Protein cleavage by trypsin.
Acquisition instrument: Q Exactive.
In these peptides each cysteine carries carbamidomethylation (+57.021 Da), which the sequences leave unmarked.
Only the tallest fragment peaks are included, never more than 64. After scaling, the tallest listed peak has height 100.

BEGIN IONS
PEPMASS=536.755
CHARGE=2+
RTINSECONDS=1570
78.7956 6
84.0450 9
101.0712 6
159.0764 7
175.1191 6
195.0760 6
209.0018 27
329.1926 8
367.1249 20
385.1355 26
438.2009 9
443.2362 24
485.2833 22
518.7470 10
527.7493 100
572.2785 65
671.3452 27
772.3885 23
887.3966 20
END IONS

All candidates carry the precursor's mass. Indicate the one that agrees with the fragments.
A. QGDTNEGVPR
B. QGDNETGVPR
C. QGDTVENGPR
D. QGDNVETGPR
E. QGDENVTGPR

C. Ion matches (b and y): 3 for A, 2 for B, 6 for C, 3 for D and 3 for E.

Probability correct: 0.99
Identified fragments:
84.0450: immonium E-H2O
101.0712: a1
175.1191: y1
329.1926: y3
385.1355: b4-NH3
443.2362: y4
527.7493: precursor-H2O++
572.2785: y5
671.3452: y6
772.3885: y7